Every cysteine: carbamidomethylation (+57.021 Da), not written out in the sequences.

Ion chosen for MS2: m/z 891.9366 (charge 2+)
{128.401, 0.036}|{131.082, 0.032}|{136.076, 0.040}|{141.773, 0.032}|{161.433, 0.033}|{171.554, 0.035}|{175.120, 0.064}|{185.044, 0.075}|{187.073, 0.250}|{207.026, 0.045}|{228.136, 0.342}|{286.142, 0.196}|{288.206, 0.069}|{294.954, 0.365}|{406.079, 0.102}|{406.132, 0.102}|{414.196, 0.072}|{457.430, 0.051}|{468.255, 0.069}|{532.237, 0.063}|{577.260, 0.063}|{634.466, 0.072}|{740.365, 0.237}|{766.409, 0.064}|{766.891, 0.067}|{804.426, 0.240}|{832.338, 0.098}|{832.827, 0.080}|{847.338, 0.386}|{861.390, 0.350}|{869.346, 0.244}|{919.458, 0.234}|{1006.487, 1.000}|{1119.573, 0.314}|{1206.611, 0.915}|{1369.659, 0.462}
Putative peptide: GEVQYSLSN(deam)STQAELR [very high, 98%]
Molecular formula: C74H119N21O30
Theoretical neutral mass: 1781.8432 Da
Precursor error: +8.7 ppm
Share of listed intensity explained: 65%
Bond coverage: 10 of 15
From protein: Protocadherin alpha-C1 (PCDHAC1, Q9H158)
Position in protein: 266-281
Taxon: Homo sapiens
Interpreted peaks:
{128.401, 0.036} unassigned|{131.082, 0.032} unassigned|{136.076, 0.040} Imm-Y|{141.773, 0.032} unassigned|{161.433, 0.033} unassigned|{171.554, 0.035} unassigned|{175.120, 0.064} y1|{185.044, 0.075} unassigned|{187.073, 0.250} b2|{207.026, 0.045} unassigned|{228.136, 0.342} VQ internal|{286.142, 0.196} b3|{288.206, 0.069} y2|{294.954, 0.365} unassigned|{406.079, 0.102} unassigned|{406.132, 0.102} unassigned|{414.196, 0.072} b4|{457.430, 0.051} unassigned|{468.255, 0.069} unassigned|{532.237, 0.063} unassigned|{577.260, 0.063} b5|{634.466, 0.072} unassigned|{740.365, 0.237} y13-H2O++|{766.409, 0.064} unassigned|{766.891, 0.067} unassigned|{804.426, 0.240} y7|{832.338, 0.098} unassigned|{832.827, 0.080} unassigned|{847.338, 0.386} unassigned|{861.390, 0.350} unassigned|{869.346, 0.244} unassigned|{919.458, 0.234} y8|{1006.487, 1.000} y9|{1119.573, 0.314} y10|{1206.611, 0.915} y11|{1369.659, 0.462} y12

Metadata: Source organism: Homo sapiens. The experiment used HCD for fragmentation.